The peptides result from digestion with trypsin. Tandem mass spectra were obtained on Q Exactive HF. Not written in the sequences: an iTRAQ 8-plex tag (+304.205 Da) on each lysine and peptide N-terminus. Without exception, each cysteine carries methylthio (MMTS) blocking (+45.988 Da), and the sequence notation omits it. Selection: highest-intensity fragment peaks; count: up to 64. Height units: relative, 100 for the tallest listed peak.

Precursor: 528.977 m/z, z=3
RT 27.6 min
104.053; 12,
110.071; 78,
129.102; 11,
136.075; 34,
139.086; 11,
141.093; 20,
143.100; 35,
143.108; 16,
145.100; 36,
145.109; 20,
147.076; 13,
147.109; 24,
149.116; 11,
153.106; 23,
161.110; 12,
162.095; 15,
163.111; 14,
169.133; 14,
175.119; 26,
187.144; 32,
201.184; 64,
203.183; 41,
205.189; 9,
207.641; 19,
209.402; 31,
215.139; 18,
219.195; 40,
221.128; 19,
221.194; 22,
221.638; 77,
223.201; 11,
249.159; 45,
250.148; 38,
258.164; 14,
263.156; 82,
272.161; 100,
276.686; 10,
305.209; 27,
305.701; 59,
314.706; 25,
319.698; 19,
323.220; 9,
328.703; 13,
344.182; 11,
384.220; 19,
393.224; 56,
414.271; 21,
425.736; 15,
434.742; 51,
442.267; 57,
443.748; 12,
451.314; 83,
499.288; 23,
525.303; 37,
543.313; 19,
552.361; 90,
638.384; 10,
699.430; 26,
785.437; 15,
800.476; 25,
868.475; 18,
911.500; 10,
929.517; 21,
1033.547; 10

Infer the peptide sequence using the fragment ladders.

The precursor ion (m/z 528.977, charge 3+) has a neutral mass of 1583.909 Da.

y ladder, starting at 19.018 for water plus a proton, read from the C-terminus:
y1 451.314: +432.296 = K(+304.21)
y2 552.361: +101.047 = T
y3 699.430: +147.069 = F
y4 800.476: +101.046 = T
y5 929.517: +129.041 = E
Last y -> MH+ (whole peptide): 655.40 = a gap, left open

b-ion ladder, read starting at the N-terminus, from a single proton (1.007):
b1 442.267: +441.260 = H with the terminal +304.21
b2 543.313: +101.046 = T
b4 785.437: +242.124 = a gap (could be E + L/I, in either order)
b6 1033.547: +248.110 = a gap (could be F + T, in either order)
End of the b ladder to MH+ - H2O: 533.36 = a gap (could be K(+304.21) + T, in either order)

Given the precursor mass, the b ion at 543.313 and the y ion at 929.517 break bonds that are 113.09 apart: L/I

This spectrum was matched to HTIETFTK, which has a computed mass of 1583.913 Da. Telling L from I takes more than these masses.

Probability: 0.99
Peak assignments: b2(2+) = 272.16 | y2 = 552.36 | y1 = 451.31 | b2-18(2+) = 263.16 | H immonium = 110.07 | b1(2+) = 221.64 | b1 = 442.27 | b4(2+) = 393.22 | b5-18(2+) = 434.74 | b2-18 = 525.30 | internal-TI-28 = 187.14 | intact tag = 305.21 | y3 = 699.43 | y4 = 800.48 | a1 = 414.27 | y5 = 929.52 | b3-18(2+) = 319.70 | b2 = 543.31 | b4-18(2+) = 384.22 | internal-TI = 215.14 | b5-18 = 868.48 | b4 = 785.44 | b3(2+) = 328.70 | b5(2+) = 443.75 | internal-TIE = 344.18 | y5-18 = 911.50 | b3-18 = 638.38 | y2(2+) = 276.69 | b6 = 1033.55